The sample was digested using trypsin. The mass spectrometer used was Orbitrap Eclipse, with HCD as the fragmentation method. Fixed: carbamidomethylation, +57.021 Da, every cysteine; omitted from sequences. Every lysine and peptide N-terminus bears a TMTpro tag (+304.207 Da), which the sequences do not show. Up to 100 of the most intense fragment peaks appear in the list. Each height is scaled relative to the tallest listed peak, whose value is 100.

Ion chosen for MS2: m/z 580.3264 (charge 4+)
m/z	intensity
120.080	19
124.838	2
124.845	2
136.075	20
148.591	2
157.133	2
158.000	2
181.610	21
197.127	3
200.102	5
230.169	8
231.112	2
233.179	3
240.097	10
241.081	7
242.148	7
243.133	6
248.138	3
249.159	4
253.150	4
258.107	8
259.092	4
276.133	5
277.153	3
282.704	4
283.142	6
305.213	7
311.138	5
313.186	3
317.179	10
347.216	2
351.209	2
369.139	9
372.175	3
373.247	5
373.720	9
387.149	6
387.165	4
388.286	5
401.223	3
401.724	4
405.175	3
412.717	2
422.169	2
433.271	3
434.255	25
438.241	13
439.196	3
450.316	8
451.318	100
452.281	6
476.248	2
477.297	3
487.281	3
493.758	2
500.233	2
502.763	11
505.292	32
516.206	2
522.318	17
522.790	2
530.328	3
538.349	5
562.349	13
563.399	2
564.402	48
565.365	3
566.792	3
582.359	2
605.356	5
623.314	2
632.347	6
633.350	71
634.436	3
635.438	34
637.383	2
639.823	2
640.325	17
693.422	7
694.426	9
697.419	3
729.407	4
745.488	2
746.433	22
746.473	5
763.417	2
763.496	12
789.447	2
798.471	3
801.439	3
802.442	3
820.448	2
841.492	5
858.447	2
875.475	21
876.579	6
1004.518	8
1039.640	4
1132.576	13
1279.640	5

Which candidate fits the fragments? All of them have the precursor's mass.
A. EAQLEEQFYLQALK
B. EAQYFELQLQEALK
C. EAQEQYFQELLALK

EAQLEEQFYLQALK (A). Matched b and y ions per candidate: 15 for A, 7 for B and 7 for C.

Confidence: almost certain
Annotation: [(120.080, "imm F"), (136.075, "imm Y"), (200.102, "internal-AQ"), (240.097, "internal-EQ-H2O"), (241.081, "internal-EE-H2O"), (242.148, "internal-QL"), (243.133, "internal-LE"), (248.138, "internal-QF-CO"), (249.159, "internal-YL-CO"), (258.107, "internal-EQ"), (259.092, "internal-EE"), (276.133, "internal-QF"), (277.153, "internal-YL"), (282.704, "y2^2+"), (283.142, "internal-FY-CO"), (305.213, "whole tag"), (311.138, "internal-FY"), (313.186, "internal-AQL"), (369.139, "internal-EEQ-H2O"), (372.175, "internal-LEE"), (387.149, "internal-EEQ"), (387.165, "internal-EQF-H2O"), (405.175, "internal-EQF"), (434.255, "b1"), (439.196, "internal-QFY"), (451.318, "y1"), (476.248, "internal-YLQA"), (477.297, "a2"), (487.281, "b2-H2O"), (500.233, "internal-QLEE"), (505.292, "b2"), (564.402, "y2"), (605.356, "a3"), (633.350, "b3"), (635.438, "y3"), (729.407, "b4-NH3"), (745.488, "y4-H2O"), (746.433, "b4"), (746.473, "y4-NH3"), (763.496, "y4"), (858.447, "b5-NH3"), (875.475, "b5"), (876.579, "y5"), (1004.518, "b6"), (1039.640, "y6"), (1132.576, "b7"), (1279.640, "b8")]